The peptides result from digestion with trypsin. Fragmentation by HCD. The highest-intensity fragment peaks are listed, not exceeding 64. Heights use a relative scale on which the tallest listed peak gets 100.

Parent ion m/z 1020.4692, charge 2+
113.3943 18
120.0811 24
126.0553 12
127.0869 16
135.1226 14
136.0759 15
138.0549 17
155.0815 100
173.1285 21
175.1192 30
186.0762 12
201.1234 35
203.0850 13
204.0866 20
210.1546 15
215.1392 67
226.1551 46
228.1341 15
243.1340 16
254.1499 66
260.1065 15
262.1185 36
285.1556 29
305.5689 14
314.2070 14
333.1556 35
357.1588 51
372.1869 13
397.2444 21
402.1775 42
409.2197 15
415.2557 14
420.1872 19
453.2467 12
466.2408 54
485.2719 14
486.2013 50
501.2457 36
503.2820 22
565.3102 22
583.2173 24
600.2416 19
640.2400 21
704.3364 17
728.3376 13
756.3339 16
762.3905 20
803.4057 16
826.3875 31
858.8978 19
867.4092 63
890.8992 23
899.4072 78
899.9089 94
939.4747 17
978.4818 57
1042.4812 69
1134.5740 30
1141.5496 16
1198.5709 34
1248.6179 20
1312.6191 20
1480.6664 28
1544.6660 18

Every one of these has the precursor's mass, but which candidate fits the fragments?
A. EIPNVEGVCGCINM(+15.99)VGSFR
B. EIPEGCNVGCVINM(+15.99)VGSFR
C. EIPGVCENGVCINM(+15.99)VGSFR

EIPGVCENGVCINM(+15.99)VGSFR, choice C.

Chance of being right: 99%
Peak identities: 175.1192 = y1 +R; 409.2197 = y3 +SF; 466.2408 = y4 +G; 565.3102 = y5 +V; 826.3875 = y7 +NM(+15.99); 939.4747 = y8 +I; 1042.4812 = y9 +C; 1141.5496 = y10 +V; 1198.5709 = y11 +G; 1312.6191 = y12 +N; 1544.6660 = y14 +CE; 243.1340 = b2 +EI; 762.3905 = y7-CH4SO; 978.4818 = y9-CH4SO; 1134.5740 = y11-CH4SO; 1248.6179 = y12-CH4SO; 1480.6664 = y14-CH4SO; 890.8992 = y17-NH3²⁺; 215.1392 = a2; 254.1499 = int(PGV); 260.1065 = int(GVC); 357.1588 = int(PGVC); 486.2013 = int(PGVCE); 600.2416 = int(PGVCEN); 120.0811 = imm(F)